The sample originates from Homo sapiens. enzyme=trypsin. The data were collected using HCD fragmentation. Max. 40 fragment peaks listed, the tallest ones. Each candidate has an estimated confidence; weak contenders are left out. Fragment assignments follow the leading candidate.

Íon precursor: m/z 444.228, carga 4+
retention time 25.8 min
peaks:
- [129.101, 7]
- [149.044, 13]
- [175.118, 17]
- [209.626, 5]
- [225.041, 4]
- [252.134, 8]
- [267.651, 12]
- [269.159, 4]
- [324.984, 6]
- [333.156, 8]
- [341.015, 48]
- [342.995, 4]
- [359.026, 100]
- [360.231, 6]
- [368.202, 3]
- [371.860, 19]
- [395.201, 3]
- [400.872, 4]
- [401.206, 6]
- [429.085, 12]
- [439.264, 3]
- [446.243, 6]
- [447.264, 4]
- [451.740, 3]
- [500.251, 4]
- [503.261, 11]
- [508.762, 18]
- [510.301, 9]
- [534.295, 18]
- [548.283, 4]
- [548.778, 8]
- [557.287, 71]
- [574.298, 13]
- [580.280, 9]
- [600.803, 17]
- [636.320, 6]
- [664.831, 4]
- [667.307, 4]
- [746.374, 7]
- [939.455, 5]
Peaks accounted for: y1 175.118, b5++ 252.134, y5++ 267.651, b3-CH4SO 269.159, b3 333.156, y3 360.231, internal PNR 368.202, y10+++ 371.860, y11+++ 400.872, y11+++ iso1 401.206, b5-CH4SO 439.264, b4 446.243, y4 447.264, y8++ 451.740, y9-NH3++ 500.251, b5 503.261, y9++ 508.762, b6-CH4SO 510.301, y5 534.295, y10-H2O++ 548.283, y10-NH3++ 548.778, y10++ 557.287, b6 574.298, internal PNRPD 580.280, y11++ 600.803, y12++ 636.320, y13++ 664.831, internal PNRPDS 667.307, y7 746.374
Match: KGM[Oxidation]LGASPNRPDSSGKR - near certain
Mods: oxidation on M3 | Molecular formula: C71H124N26O25S | Calculated monoisotopic mass: 1772.8952 Da | Matched intensity: 60% | Bonds covered: 12 of 16 | Source protein: Protein FAM219B (FAM219B, Q5XKK7) | Residues: 85-101 | Taxon: Homo sapiens | Residues whose order the peaks leave open: K1-M3, P11-D12, G15-K16